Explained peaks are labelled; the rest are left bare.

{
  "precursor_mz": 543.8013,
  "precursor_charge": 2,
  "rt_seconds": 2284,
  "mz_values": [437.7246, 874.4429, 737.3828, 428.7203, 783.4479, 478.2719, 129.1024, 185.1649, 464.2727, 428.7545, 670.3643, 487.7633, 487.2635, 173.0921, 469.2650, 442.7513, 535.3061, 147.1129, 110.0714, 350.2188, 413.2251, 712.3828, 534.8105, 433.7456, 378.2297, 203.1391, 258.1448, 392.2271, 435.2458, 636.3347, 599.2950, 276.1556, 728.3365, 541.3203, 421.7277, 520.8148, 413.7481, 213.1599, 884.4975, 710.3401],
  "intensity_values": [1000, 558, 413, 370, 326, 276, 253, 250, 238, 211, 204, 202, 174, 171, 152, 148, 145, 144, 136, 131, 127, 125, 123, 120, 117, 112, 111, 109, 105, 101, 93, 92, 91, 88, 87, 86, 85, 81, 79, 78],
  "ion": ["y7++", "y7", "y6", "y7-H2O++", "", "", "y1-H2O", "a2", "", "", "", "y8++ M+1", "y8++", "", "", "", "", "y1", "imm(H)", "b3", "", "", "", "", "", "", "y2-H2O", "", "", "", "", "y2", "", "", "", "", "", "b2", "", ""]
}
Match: LVHQVFSEK 0.99
Mods: none
Elemental formula: C50H79N13O14
Monoisotopic mass: 1085.5869 Da
Precursor mass error: +1.0 ppm
Bonds covered: 5 of 8
Source protein: FERM and PDZ domain-containing protein 2 (FRMPD2, Q68DX3)
Position in protein: 548-556
Species: Homo sapiens
Observed mass: 1085.588 Da
Residues the ladder does not order: Q4-S7
Probably mixed in: RQQKEITAL, charge 2, m/z 543.82; its peaks: 203.1391 (y2) | 413.2251 (b3) | 541.3203 (b4) | 670.3643 (b5) | 783.4479 (b6) | 884.4975 (b7)

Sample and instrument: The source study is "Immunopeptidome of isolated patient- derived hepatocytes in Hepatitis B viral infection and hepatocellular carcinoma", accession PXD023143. Material from Homo sapiens was analysed. The workflow contained no protease digestion step. Instrument: Orbitrap Fusion Lumos, HCD.